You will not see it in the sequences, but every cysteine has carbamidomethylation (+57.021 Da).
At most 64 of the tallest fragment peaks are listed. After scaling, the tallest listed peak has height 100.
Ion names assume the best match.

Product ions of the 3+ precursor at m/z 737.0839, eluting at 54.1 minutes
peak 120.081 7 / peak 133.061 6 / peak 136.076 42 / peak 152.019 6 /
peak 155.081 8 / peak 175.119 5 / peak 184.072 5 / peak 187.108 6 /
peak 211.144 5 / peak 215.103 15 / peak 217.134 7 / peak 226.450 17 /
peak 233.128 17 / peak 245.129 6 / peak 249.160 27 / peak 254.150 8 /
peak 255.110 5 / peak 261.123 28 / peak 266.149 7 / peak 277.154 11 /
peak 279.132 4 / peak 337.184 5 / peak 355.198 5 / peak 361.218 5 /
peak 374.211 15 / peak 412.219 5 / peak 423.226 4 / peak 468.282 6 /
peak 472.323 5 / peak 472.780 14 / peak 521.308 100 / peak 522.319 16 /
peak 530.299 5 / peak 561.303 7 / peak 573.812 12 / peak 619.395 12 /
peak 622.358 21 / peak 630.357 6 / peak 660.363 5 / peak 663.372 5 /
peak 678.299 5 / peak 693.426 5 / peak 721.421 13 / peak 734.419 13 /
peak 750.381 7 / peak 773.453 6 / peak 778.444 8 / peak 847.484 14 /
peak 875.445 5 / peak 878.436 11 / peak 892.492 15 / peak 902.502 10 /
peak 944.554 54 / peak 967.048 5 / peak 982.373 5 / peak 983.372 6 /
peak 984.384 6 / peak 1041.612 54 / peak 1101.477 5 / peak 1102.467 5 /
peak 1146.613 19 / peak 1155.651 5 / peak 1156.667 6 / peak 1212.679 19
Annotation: 175.12 [y1+] | 472.32 [y4+] | 619.40 [y5+] | 734.42 [y6+] | 944.55 [y8+] | 472.78 [y8++] | 1041.61 [y9+] | 521.31 [y9++] | 1155.65 [y10+] | 1212.68 [y11+] | 967.05 [y19++] | 277.15 [b2+] | 374.21 [b3+] | 530.30 [b5+] | 249.16 [a2+] | 155.08 [internal PG] | 211.14 [internal PL] | 233.13 [internal YP-CO] | 254.15 [internal PGV] | 261.12 [internal YP] | 355.20 [internal PGVT] | 412.22 [internal PGVTG] | 423.23 [internal PPID] | 120.08 [imm F] | 136.08 [imm Y]
What it could be:
1. LYPGVTGPLVGNPPIDFVVVR | 99%
Molecular formula: C105H165N25O27
Theoretical neutral mass: 2208.2307 Da
Precursor mass error: -0.4 ppm
Cleavages seen: 11 of 20
Neutral mass: 2208.230 Da
Residues whose order the peaks leave open: L1-Y2, G4-V5, T6-V10, P14-I15

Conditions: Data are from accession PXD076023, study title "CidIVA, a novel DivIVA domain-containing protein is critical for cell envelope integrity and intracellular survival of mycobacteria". Conditions of this sample: organism: Mycobacterium smegmatis; material: cell lysate immunoprecipitate; treatment: anti-FLAG pull-down; time: 12 h growth. Enzymatic digestion was performed using trypsin. The instrument was orbitrap, and the fragmentation method was HCD.